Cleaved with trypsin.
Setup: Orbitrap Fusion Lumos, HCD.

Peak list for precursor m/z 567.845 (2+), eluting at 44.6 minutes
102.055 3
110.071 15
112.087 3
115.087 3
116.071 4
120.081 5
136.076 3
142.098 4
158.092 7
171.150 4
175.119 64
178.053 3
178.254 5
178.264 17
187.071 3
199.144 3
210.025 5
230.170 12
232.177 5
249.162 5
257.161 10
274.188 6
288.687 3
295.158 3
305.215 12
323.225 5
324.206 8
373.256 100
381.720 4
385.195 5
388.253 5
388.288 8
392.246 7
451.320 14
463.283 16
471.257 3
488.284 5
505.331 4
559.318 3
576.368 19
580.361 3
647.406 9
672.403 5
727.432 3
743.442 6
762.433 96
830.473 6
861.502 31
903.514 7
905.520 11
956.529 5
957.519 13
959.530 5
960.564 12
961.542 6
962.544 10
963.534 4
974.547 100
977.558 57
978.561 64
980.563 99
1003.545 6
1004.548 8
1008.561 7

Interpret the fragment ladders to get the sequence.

Precursor m/z = 567.845, charge = 2+, neutral mass = 1133.675 Da.

y ladder from the C-terminus, baseline water + proton = 19.018:
y1 175.119: +156.101 = R
y2 274.188: +99.069 = V
y3 373.256: +99.068 = V
y4 488.284: +115.028 = D
y5 559.318: +71.034 = A
y6 672.403: +113.085 = L/I
y7 743.442: +71.039 = A
Subtracting the last y ion from MH+: 391.24 = S with the terminal +304.21

Start at 1.007 (a proton) and follow the b series from the N-terminus:
b1 392.246: +391.239 = S with the terminal +304.21
b2 463.283: +71.037 = A
b3 576.368: +113.085 = L/I
b4 647.406: +71.038 = A
b5 762.433: +115.027 = D
b6 861.502: +99.069 = V
b7 960.564: +99.062 = V
The gap from the last b ion to the whole peptide (MH+, less water) is 156.11, which corresponds to R

The matching sequence is (tmtpro)-SALADVVR, which has a calculated mass of 1133.673 Da. The steps do not tell L from I, so the letters chosen there are not shown by the ladders.

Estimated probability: 0.99
Annotation: 175.119: y1, 274.188: y2, 373.256: y3, 488.284: y4, 559.318: y5, 672.403: y6, 743.442: y7, 392.246: b1, 463.283: b2, 576.368: b3, 647.406: b4, 762.433: b5, 861.502: b6, 960.564: b7, 158.092: y1-NH3, 257.161: y2-NH3, 471.257: y4-NH3, 171.150: VV-CO internal, 187.071: AD internal, 199.144: VV internal, 112.087: immonium R-NH3, 305.215: tag ion